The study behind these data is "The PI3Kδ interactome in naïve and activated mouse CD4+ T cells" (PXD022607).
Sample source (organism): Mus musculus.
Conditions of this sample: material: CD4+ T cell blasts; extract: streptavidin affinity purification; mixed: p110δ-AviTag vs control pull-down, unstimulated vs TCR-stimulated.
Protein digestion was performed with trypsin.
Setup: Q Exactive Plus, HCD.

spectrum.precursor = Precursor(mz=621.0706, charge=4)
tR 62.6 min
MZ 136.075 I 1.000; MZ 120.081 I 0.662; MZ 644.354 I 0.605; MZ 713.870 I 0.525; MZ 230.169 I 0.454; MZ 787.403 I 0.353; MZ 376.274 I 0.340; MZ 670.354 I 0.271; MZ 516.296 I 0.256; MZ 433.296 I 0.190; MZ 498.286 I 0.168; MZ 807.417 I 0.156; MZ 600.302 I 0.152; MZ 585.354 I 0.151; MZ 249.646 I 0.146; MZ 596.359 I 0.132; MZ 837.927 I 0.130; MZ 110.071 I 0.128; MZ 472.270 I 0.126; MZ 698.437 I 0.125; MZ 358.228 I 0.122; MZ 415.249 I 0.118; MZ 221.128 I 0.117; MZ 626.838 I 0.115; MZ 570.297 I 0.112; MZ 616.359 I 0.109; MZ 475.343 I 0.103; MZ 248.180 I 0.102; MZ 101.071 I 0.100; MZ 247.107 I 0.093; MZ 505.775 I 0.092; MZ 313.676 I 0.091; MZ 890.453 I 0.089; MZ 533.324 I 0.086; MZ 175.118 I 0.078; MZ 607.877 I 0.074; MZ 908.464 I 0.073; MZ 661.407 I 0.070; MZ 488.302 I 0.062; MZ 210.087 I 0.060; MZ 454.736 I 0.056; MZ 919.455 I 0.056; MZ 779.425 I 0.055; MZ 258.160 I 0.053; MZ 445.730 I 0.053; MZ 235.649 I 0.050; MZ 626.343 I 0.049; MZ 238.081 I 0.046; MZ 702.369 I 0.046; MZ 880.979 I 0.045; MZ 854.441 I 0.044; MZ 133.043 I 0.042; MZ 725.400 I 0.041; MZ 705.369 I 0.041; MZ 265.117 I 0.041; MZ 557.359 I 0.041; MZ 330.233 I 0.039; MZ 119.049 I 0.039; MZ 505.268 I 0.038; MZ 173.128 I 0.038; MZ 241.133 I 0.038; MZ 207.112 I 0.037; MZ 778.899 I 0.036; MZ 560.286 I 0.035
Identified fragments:
376.274	y(1)
433.296	y(2)
596.359	y(3)
725.400	y(4)
854.441	y(5)
505.775	y(6)++
570.297	y(7)++
626.838	y(8)++
670.354	y(9)++
713.870	y(10)++
787.403	y(11)++
837.927	y(12)++
919.455	y(13)++
358.228	b(1)
415.249	b(2)
516.296	b(3)
644.354	b(4)
807.417	b(5)
908.464	b(6)
498.286	b(3)-H2O
626.343	b(4)-H2O
890.453	b(6)-H2O
330.233	a(1)
488.302	a(3)
616.359	a(4)
779.425	a(5)
247.107	int YT-H2O
265.117	int YT
101.071	immonium Q
120.081	immonium F
136.075	immonium Y
230.169	whole tag
Best hit: (tmt)-QGTQYTFSSIEREEYGK(tmt) (confidence 99%)
Modified residues: a TMT 6/10/11-plex tag on the N-terminus and a TMT 6/10/11-plex tag on K17
Chemical formula: C104[13C]8H171N25[15N]2O36
Precursor mass error: -2.3 ppm
Explained intensity: 74%
Backbone bonds with an ion: 16 of 16
From protein: FACT complex subunit SSRP1 (Ssrp1, Q08943)
Location: 397-413
Species: Mus musculus
Neutral mass: 2480.253 Da
Order taken from the database: none